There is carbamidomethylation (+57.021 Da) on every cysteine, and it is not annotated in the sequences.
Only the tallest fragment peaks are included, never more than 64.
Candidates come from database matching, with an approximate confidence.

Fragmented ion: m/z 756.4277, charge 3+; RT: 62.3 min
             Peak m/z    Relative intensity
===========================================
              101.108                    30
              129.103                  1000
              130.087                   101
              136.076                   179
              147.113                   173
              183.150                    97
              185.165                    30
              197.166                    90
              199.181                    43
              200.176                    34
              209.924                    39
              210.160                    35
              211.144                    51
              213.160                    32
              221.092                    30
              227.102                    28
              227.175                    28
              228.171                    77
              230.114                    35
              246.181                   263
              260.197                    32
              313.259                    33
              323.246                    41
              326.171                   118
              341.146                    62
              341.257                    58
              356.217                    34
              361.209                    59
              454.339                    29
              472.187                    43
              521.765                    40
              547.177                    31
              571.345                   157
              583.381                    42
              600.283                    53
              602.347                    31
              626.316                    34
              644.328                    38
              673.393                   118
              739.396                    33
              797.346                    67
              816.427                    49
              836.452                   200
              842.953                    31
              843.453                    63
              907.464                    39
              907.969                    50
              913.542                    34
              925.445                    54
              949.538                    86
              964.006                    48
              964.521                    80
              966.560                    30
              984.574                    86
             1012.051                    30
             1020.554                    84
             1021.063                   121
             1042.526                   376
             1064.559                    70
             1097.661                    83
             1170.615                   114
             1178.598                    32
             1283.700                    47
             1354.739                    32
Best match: KVILETQTAIKPENMPLDVK
Est. probability: 0.99
Alternative assignments: -
Modifications: none
Formula: C101H175N25O31S
Theoretical neutral mass: 2266.2607 Da
Error: +0.3 ppm
Share of listed intensity explained: 73%
Backbone bonds with an ion: 13 of 19
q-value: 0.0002
Protein: endopeptidase La (CD630_05640, Q189A7)
Protein positions: 360-379
Residues the ladder does not order: K1-V2, T6-T8, P12-E13, N14-M15, P16-L17
Peak labels:
mz,ion
101.108,a1
129.103,y1-H2O
130.087,y1-NH3
147.113,y1
185.165,internal VI-CO
199.181,internal IL-CO
200.176,a2
210.160,b2-H2O
211.144,b2-NH3
213.160,internal VI
227.102,internal PE
227.175,internal IL
228.171,b2
230.114,internal TQ
246.181,y2
313.259,a3
323.246,b3-H2O
326.171,internal PLD
341.146,internal PEN
341.257,b3
356.217,internal ILE
361.209,y3
454.339,b4
472.187,internal PENM
521.765,y9++
571.345,y5
583.381,b5
816.427,y7
842.953,y15++
907.464,y16++
907.969,y16++ 13C
913.542,b8
964.006,y17++
966.560,b9-H2O
984.574,b9
1012.051,y18-NH3++
1020.554,y18++
1021.063,y18++ 13C
1042.526,y9
1097.661,b10
1170.615,y10
1283.700,y11
1354.739,y12
Probably mixed in: YGNNDLYADNILK (2+, m/z 756.87): b2 221.092, y2 260.197, y5 602.347, y7 836.452, y8 949.538, y9 1064.559, y10 1178.598

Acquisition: Species sampled: Clostridioides difficile 630. Experimental condition: strain: 630; material: spores; extract: total spore proteins, urea 8 M. Enzyme: trypsin. MS instrument: Q Exactive HF | fragmentation: HCD.